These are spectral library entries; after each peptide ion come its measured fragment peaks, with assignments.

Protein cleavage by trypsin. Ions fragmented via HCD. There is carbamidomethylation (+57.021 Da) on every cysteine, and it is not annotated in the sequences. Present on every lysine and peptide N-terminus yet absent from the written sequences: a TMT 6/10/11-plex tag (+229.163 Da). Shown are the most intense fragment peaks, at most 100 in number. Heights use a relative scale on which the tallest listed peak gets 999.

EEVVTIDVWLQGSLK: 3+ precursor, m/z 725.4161
  productMz:110.070 i:69
  productMz:115.049 i:50
  productMz:120.080 i:861
  productMz:136.075 i:321
  productMz:157.132 i:56
  productMz:159.075 i:105
  productMz:159.085 i:58
  productMz:159.090 i:696 ann:imm W
  productMz:173.127 i:53
  productMz:175.117 i:63
  productMz:183.148 i:218
  productMz:185.127 i:50
  productMz:187.070 i:84
  productMz:187.107 i:55
  productMz:198.075 i:137
  productMz:201.122 i:125
  productMz:211.143 i:231
  productMz:212.101 i:77
  productMz:226.952 i:80
  productMz:229.117 i:82
  productMz:230.076 i:57
  productMz:230.169 i:718 ann:tag ion
  productMz:235.106 i:66
  productMz:243.132 i:83
  productMz:244.091 i:93
  productMz:263.101 i:139
  productMz:263.137 i:61
  productMz:272.174 i:66
  productMz:273.118 i:79 ann:int. QGS
  productMz:284.137 i:113
  productMz:286.664 i:73
  productMz:287.097 i:71
  productMz:293.111 i:53
  productMz:296.835 i:53
  productMz:301.205 i:66
  productMz:312.132 i:119
  productMz:316.147 i:55
  productMz:324.226 i:120
  productMz:325.184 i:67
  productMz:330.163 i:107 ann:int. TID
  productMz:334.138 i:56
  productMz:341.179 i:64
  productMz:372.241 i:133
  productMz:376.273 i:999 ann:y1
  productMz:385.215 i:63
  productMz:394.141 i:53
  productMz:394.221 i:86
  productMz:433.294 i:56
  productMz:441.757 i:61
  productMz:443.278 i:110
  productMz:453.268 i:126
  productMz:475.340 i:181
  productMz:487.303 i:57
  productMz:488.251 i:133 ann:b2
  productMz:489.356 i:141 ann:y2
  productMz:509.260 i:52
  productMz:519.309 i:114
  productMz:523.340 i:166
  productMz:524.344 i:224
  productMz:559.326 i:59 ann:a3
  productMz:562.373 i:547
  productMz:572.321 i:89
  productMz:576.388 i:145 ann:y3
  productMz:587.318 i:270 ann:b3
  productMz:612.368 i:91
  productMz:618.345 i:64
  productMz:629.343 i:63
  productMz:632.401 i:70
  productMz:633.408 i:525 ann:y4
  productMz:634.335 i:814
  productMz:650.848 i:114
  productMz:653.383 i:88
  productMz:675.456 i:204
  productMz:686.387 i:398 ann:b4
  productMz:707.444 i:57
  productMz:717.413 i:79
  productMz:743.401 i:53
  productMz:744.438 i:166 ann:y5-NH3
  productMz:761.467 i:169 ann:y5
  productMz:765.372 i:485
  productMz:769.421 i:130 ann:b5-H2O
  productMz:778.423 i:51
  productMz:781.443 i:55
  productMz:787.434 i:277 ann:b5
  productMz:822.396 i:58
  productMz:829.503 i:51
  productMz:844.474 i:66
  productMz:845.472 i:78
  productMz:874.549 i:120 ann:y6
  productMz:884.448 i:85
  productMz:904.510 i:56
  productMz:912.442 i:111
  productMz:918.445 i:112
  productMz:936.486 i:72
  productMz:1015.543 i:705 ann:b7
  productMz:1027.464 i:207
  productMz:1076.551 i:52
  productMz:1098.507 i:50
  productMz:1114.607 i:258 ann:b8
  productMz:1213.535 i:50
Posterior probability: 0.99

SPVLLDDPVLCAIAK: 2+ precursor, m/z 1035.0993
  productMz:110.070 i:174
  productMz:120.080 i:144
  productMz:133.042 i:53 ann:imm C(cam)
  productMz:136.075 i:148
  productMz:169.132 i:157 ann:int. PV-CO
  productMz:171.148 i:44
  productMz:173.148 i:79
  productMz:175.118 i:48
  productMz:175.155 i:57
  productMz:176.158 i:77
  productMz:183.111 i:42
  productMz:186.152 i:52
  productMz:187.070 i:59
  productMz:188.158 i:68
  productMz:197.127 i:196 ann:int. PV
  productMz:201.122 i:40
  productMz:213.085 i:29 ann:int. DP
  productMz:227.065 i:43
  productMz:229.165 i:33
  productMz:230.169 i:999 ann:tag ion
  productMz:231.096 i:44
  productMz:244.091 i:85
  productMz:248.179 i:124
  productMz:287.190 i:57
  productMz:289.205 i:218 ann:a1
  productMz:310.210 i:145 ann:int. PVL
  productMz:312.154 i:51 ann:int. DPV
  productMz:317.200 i:443 ann:b1
  productMz:344.211 i:37
  productMz:345.157 i:48 ann:int. LCA
  productMz:352.253 i:55
  productMz:363.094 i:28
  productMz:372.278 i:64
  productMz:376.273 i:523 ann:y1
  productMz:379.231 i:34
  productMz:384.242 i:55
  productMz:400.272 i:99
  productMz:423.293 i:31 ann:int. PVLL
  productMz:447.310 i:359 ann:y2
  productMz:457.227 i:38 ann:int. LLDD
  productMz:463.283 i:32
  productMz:470.239 i:28 ann:int. PVLC
  productMz:473.325 i:32
  productMz:475.340 i:32
  productMz:485.325 i:167 ann:a3
  productMz:491.277 i:51
  productMz:505.315 i:142
  productMz:513.320 i:369 ann:b3
  productMz:513.355 i:70
  productMz:523.339 i:27
  productMz:533.799 i:61
  productMz:538.320 i:64 ann:int. PVLLD
  productMz:540.263 i:31
  productMz:541.277 i:55 ann:int. PVLCA
  productMz:560.392 i:154 ann:y3
  productMz:562.315 i:149
  productMz:570.377 i:183
  productMz:598.408 i:109 ann:a4
  productMz:618.399 i:41
  productMz:626.402 i:398 ann:b4
  productMz:631.429 i:141 ann:y4
  productMz:653.345 i:132 ann:int. PVLLDD
  productMz:654.360 i:48 ann:int. PVLCAI
  productMz:665.358 i:28
  productMz:693.354 i:257
  productMz:701.360 i:30
  productMz:705.444 i:57
  productMz:711.491 i:33 ann:a5
  productMz:719.444 i:69
  productMz:733.438 i:139
  productMz:739.485 i:119 ann:b5
  productMz:791.458 i:232 ann:y5
  productMz:806.437 i:132
  productMz:816.474 i:48
  productMz:834.483 i:76
  productMz:854.510 i:263 ann:b6
  productMz:863.457 i:168
  productMz:904.541 i:177 ann:y6
  productMz:951.528 i:38 ann:b7-H2O
  productMz:963.530 i:36
  productMz:965.517 i:41
  productMz:969.537 i:594 ann:b7
  productMz:976.543 i:90
  productMz:1003.610 i:31 ann:y7
  productMz:1066.589 i:48 ann:b8
  productMz:1078.552 i:88
  productMz:1100.661 i:456 ann:y8
  productMz:1165.662 i:90 ann:b9
  productMz:1181.583 i:47
  productMz:1206.611 i:51
  productMz:1215.688 i:113 ann:y9
  productMz:1278.744 i:62 ann:b10
  productMz:1330.713 i:85 ann:y10
  productMz:1438.769 i:28 ann:b11
  productMz:1443.796 i:64 ann:y11
  productMz:1509.805 i:34 ann:b12
  productMz:1556.875 i:50 ann:y12
  productMz:1752.996 i:52 ann:y14
  productMz:1912.073 i:36
  productMz:1915.074 i:40
Posterior probability: 0.99

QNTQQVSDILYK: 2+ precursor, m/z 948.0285
  productMz:125.618 i:31
  productMz:136.074 i:34 ann:imm Y
  productMz:173.148 i:65
  productMz:175.155 i:64
  productMz:176.158 i:103
  productMz:186.151 i:40
  productMz:188.158 i:108
  productMz:219.146 i:20
  productMz:229.165 i:30
  productMz:230.112 i:28 ann:int. TQ
  productMz:230.169 i:999 ann:tag ion
  productMz:247.195 i:54
  productMz:248.179 i:21
  productMz:313.242 i:24
  productMz:316.147 i:32 ann:int. SDI
  productMz:330.232 i:208 ann:a1
  productMz:344.153 i:33 ann:int. NTQ
  productMz:358.227 i:390 ann:b1
  productMz:375.252 i:24
  productMz:376.273 i:482 ann:y1
  productMz:382.208 i:23
  productMz:401.268 i:20
  productMz:412.179 i:18
  productMz:415.219 i:63 ann:int. VSDI
  productMz:444.274 i:66 ann:a2
  productMz:464.752 i:26
  productMz:471.264 i:19
  productMz:472.211 i:33 ann:int. NTQQ
  productMz:472.269 i:297 ann:b2
  productMz:473.250 i:21
  productMz:528.298 i:31
  productMz:529.288 i:37
  productMz:538.330 i:25
  productMz:539.335 i:571 ann:y2
  productMz:540.237 i:22
  productMz:543.273 i:22
  productMz:545.321 i:186 ann:a3
  productMz:555.305 i:29 ann:b3-H2O
  productMz:571.279 i:30
  productMz:573.315 i:256 ann:b3
  productMz:590.342 i:66
  productMz:652.418 i:427 ann:y3
  productMz:656.350 i:32
  productMz:657.347 i:48
  productMz:662.401 i:19
  productMz:673.378 i:150 ann:a4
  productMz:683.363 i:47 ann:b4-H2O
  productMz:685.379 i:19
  productMz:701.372 i:414 ann:b4
  productMz:718.399 i:123
  productMz:765.501 i:369 ann:y4
  productMz:784.407 i:28
  productMz:801.436 i:159 ann:a5
  productMz:802.423 i:19
  productMz:811.424 i:20 ann:b5-H2O
  productMz:812.399 i:60 ann:b5-NH3
  productMz:829.430 i:586 ann:b5
  productMz:845.414 i:28
  productMz:880.527 i:142 ann:y5
  productMz:883.478 i:38
  productMz:900.503 i:78 ann:a6
  productMz:911.473 i:46 ann:b6-NH3
  productMz:926.014 i:23
  productMz:928.497 i:281 ann:b6
  productMz:930.507 i:23
  productMz:939.021 i:66 ann:precursor-H2O^2+
  productMz:939.515 i:234 ann:precursor-NH3^2+
  productMz:967.558 i:417 ann:y6
  productMz:987.534 i:21 ann:a7
  productMz:998.504 i:26 ann:b7-NH3
  productMz:1015.529 i:91 ann:b7
  productMz:1048.615 i:30 ann:y7-H2O
  productMz:1066.626 i:192 ann:y7
  productMz:1076.609 i:36
  productMz:1086.527 i:25
  productMz:1095.515 i:20
  productMz:1112.545 i:71 ann:b8-H2O
  productMz:1113.530 i:162 ann:b8-NH3
  productMz:1130.447 i:22
  productMz:1130.555 i:726 ann:b8
  productMz:1176.677 i:22 ann:y8-H2O
  productMz:1177.654 i:51 ann:y8-NH3
  productMz:1194.684 i:120 ann:y8
  productMz:1215.643 i:37 ann:a9
  productMz:1226.614 i:63 ann:b9-NH3
  productMz:1243.638 i:269 ann:b9
  productMz:1305.717 i:53 ann:y9-NH3
  productMz:1322.744 i:62 ann:y9
  productMz:1339.702 i:44 ann:b10-NH3
  productMz:1356.720 i:159 ann:b10
  productMz:1423.787 i:70 ann:y10
  productMz:1503.757 i:19
  productMz:1519.790 i:49 ann:b11
  productMz:1537.831 i:79 ann:y11
  productMz:1665.890 i:33
  productMz:1719.900 i:30
  productMz:1720.895 i:57
  productMz:1736.923 i:49
  productMz:1737.923 i:178
  productMz:1739.933 i:127
Posterior probability: 0.99

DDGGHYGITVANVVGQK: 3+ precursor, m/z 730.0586
  productMz:110.070 i:445 ann:imm H
  productMz:136.075 i:304 ann:imm Y
  productMz:173.127 i:51 ann:int. TV-CO
  productMz:173.148 i:44
  productMz:175.155 i:33
  productMz:176.158 i:51
  productMz:186.086 i:59 ann:int. AN
  productMz:186.123 i:49 ann:int. NV-CO
  productMz:186.152 i:25
  productMz:188.158 i:41
  productMz:201.122 i:54 ann:int. TV
  productMz:214.117 i:25 ann:int. NV
  productMz:221.091 i:26 ann:int. YG
  productMz:227.101 i:49
  productMz:229.165 i:48
  productMz:230.169 i:830 ann:tag ion
  productMz:248.180 i:40
  productMz:254.148 i:28 ann:int. GIT-H2O
  productMz:272.159 i:34 ann:int. GIT
  productMz:273.211 i:84
  productMz:285.154 i:47 ann:int. VAN
  productMz:301.205 i:106
  productMz:315.257 i:118
  productMz:340.185 i:44
  productMz:342.167 i:563
  productMz:343.252 i:135
  productMz:345.195 i:45 ann:b1
  productMz:356.164 i:776 ann:b5^2+
  productMz:376.273 i:331 ann:y1
  productMz:417.210 i:36
  productMz:423.698 i:128
  productMz:437.696 i:281 ann:b6^2+
  productMz:457.201 i:50 ann:b7-H2O^2+
  productMz:457.294 i:52
  productMz:460.221 i:126 ann:b2
  productMz:463.306 i:38
  productMz:466.206 i:999 ann:b7^2+
  productMz:477.321 i:145
  productMz:487.305 i:35 ann:y2-NH3
  productMz:504.331 i:75 ann:y2
  productMz:508.750 i:316
  productMz:517.242 i:26 ann:b3
  productMz:522.747 i:217 ann:b8^2+
  productMz:527.299 i:36
  productMz:546.268 i:51 ann:a4
  productMz:551.255 i:57
  productMz:555.260 i:31
  productMz:559.273 i:32
  productMz:561.352 i:580 ann:y3
  productMz:564.266 i:746 ann:b9-H2O^2+
  productMz:573.271 i:167 ann:b9^2+
  productMz:574.263 i:468 ann:b4
  productMz:577.347 i:47
  productMz:590.403 i:83
  productMz:599.803 i:62
  productMz:608.808 i:38
  productMz:613.800 i:84 ann:b10-H2O^2+
  productMz:622.806 i:76 ann:b10^2+
  productMz:629.341 i:272
  productMz:640.383 i:36
  productMz:658.324 i:69 ann:b11^2+
  productMz:660.419 i:420 ann:y4
  productMz:667.331 i:45
  productMz:670.404 i:37
  productMz:683.325 i:207 ann:a5
  productMz:690.430 i:56
  productMz:711.320 i:507 ann:b5
  productMz:715.844 i:25
  productMz:718.460 i:75
  productMz:721.928 i:83
  productMz:742.423 i:97
  productMz:759.493 i:68 ann:y5
  productMz:771.419 i:43
  productMz:821.471 i:52
  productMz:831.543 i:139
  productMz:842.483 i:37
  productMz:846.385 i:41 ann:a6
  productMz:870.481 i:187
  productMz:873.528 i:115 ann:y6
  productMz:874.383 i:92 ann:b6
  productMz:884.501 i:33
  productMz:927.542 i:30 ann:y7-NH3
  productMz:931.403 i:131 ann:b7
  productMz:934.553 i:31
  productMz:944.563 i:107 ann:y7
  productMz:983.564 i:75
  productMz:1003.593 i:51
  productMz:1016.494 i:26 ann:a8
  productMz:1044.489 i:31 ann:b8
  productMz:1084.617 i:39
  productMz:1102.625 i:27
  productMz:1117.633 i:98
  productMz:1144.678 i:24 ann:y9
  productMz:1160.643 i:113
  productMz:1230.717 i:43
  productMz:1287.734 i:32
  productMz:1301.759 i:52
  productMz:1302.753 i:166
  productMz:1304.763 i:111
  productMz:1305.756 i:118
Posterior probability: 0.99

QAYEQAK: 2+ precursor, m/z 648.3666
  productMz:110.071 i:14
  productMz:110.358 i:13
  productMz:113.948 i:14
  productMz:136.075 i:38 ann:imm Y
  productMz:155.125 i:22
  productMz:156.122 i:39
  productMz:157.131 i:16
  productMz:158.127 i:14
  productMz:173.148 i:86
  productMz:175.155 i:46
  productMz:176.158 i:86
  productMz:185.151 i:13
  productMz:186.151 i:70
  productMz:188.158 i:102
  productMz:200.102 i:27 ann:int. QA
  productMz:207.111 i:33
  productMz:221.159 i:17
  productMz:229.165 i:18
  productMz:229.184 i:13
  productMz:230.169 i:999 ann:tag ion
  productMz:247.196 i:73
  productMz:248.179 i:12
  productMz:258.107 i:18 ann:int. EQ
  productMz:289.205 i:16
  productMz:293.111 i:14 ann:int. YE
  productMz:300.205 i:14
  productMz:317.200 i:32
  productMz:327.538 i:13
  productMz:330.232 i:221 ann:a1
  productMz:331.253 i:13
  productMz:358.226 i:461 ann:b1
  productMz:360.242 i:18
  productMz:376.273 i:303 ann:y1
  productMz:384.244 i:12
  productMz:386.257 i:15
  productMz:388.236 i:19
  productMz:401.214 i:25
  productMz:401.268 i:78 ann:a2
  productMz:416.802 i:23
  productMz:417.303 i:25
  productMz:429.263 i:284 ann:b2
  productMz:447.310 i:199 ann:y2
  productMz:457.295 i:14
  productMz:474.315 i:23
  productMz:474.744 i:12
  productMz:492.204 i:25 ann:int. AYEQ
  productMz:503.262 i:48
  productMz:529.271 i:19
  productMz:531.828 i:18
  productMz:557.356 i:27 ann:y3-H2O
  productMz:558.341 i:68 ann:y3-NH3
  productMz:564.330 i:109 ann:a3
  productMz:575.367 i:205 ann:y3
  productMz:578.413 i:35
  productMz:592.325 i:215 ann:b3
  productMz:594.850 i:14
  productMz:615.366 i:14
  productMz:618.289 i:117
  productMz:638.872 i:14
  productMz:639.372 i:38
  productMz:639.856 i:35 ann:precursor-NH3^2+
  productMz:676.474 i:16
  productMz:677.478 i:53
  productMz:686.399 i:38 ann:y4-H2O
  productMz:689.361 i:13
  productMz:693.369 i:66 ann:a4
  productMz:704.409 i:165 ann:y4
  productMz:717.355 i:19
  productMz:720.371 i:17
  productMz:721.366 i:295 ann:b4
  productMz:734.382 i:18
  productMz:738.395 i:43
  productMz:775.374 i:13
  productMz:781.386 i:14
  productMz:792.504 i:23
  productMz:793.506 i:46
  productMz:820.252 i:13
  productMz:821.430 i:49 ann:a5
  productMz:849.423 i:226 ann:b5
  productMz:867.471 i:153 ann:y5
  productMz:907.530 i:16
  productMz:908.535 i:16
  productMz:919.497 i:31
  productMz:920.451 i:89
  productMz:937.498 i:40
  productMz:938.510 i:222 ann:y6
  productMz:979.570 i:20
  productMz:1048.551 i:20
  productMz:1049.540 i:26
  productMz:1066.564 i:82
  productMz:1103.570 i:13
  productMz:1108.575 i:18
  productMz:1110.629 i:15
  productMz:1120.581 i:48
  productMz:1121.572 i:104
  productMz:1122.602 i:26
  productMz:1123.615 i:65
  productMz:1137.601 i:144
  productMz:1138.599 i:378
  productMz:1140.614 i:224
Posterior probability: 0.99